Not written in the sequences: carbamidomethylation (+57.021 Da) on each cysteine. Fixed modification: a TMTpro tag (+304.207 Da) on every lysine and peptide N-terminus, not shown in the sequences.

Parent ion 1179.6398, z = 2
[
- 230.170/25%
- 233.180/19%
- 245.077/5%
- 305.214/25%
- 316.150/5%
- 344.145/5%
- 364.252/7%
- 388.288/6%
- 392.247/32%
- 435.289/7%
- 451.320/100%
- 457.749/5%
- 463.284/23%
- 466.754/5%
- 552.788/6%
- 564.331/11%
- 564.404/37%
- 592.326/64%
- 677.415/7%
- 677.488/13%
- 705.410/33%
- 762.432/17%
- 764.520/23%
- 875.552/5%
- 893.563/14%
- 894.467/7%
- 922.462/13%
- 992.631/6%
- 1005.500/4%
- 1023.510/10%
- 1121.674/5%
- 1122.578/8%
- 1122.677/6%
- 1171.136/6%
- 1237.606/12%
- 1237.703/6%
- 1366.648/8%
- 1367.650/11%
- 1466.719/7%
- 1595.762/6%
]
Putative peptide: SAELGCTVDEVESLIK [high, 99%]
PTMs: only the fixed ones
Precursor mass error: +0.2 ppm
Matched intensity: 86%
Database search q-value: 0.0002
Protein's organism: Rattus norvegicus
Order not fixed by the main ion series: none
Ions assigned:
y1 +K 451.320
y2 +I 564.404
y3 +L 677.488
y4 +S 764.520
y5 +E 893.563
y6 +V 992.631
y7 +E 1121.674
b1 +S 392.247
b2 +A 463.284
b3 +E 592.326
b4 +L 705.410
b5 +G 762.432
b6 +C 922.462
b7 +T 1023.510
b8 +V 1122.578
b9 +D 1237.606
b10 +E 1366.648
y5-H2O 875.552
b7-H2O 1005.500
a1 364.252
a2 435.289
a3 564.331
a4 677.415
a6 894.467
prec-NH3^2+ 1171.136
int(DE) 245.077
int(TVD) 316.150
int(VDE) 344.145
whole tag 305.214
y7 iso1 1122.677
b10 iso1 1367.650

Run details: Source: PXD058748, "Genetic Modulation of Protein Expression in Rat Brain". The origin of the sample is Rattus norvegicus. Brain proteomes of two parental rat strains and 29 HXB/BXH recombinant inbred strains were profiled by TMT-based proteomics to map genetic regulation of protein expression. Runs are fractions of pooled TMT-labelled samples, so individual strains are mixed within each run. The sample: material: whole brain. Digestion protease: trypsin. The measurements used Orbitrap Fusion as the mass spectrometer and HCD for fragmentation.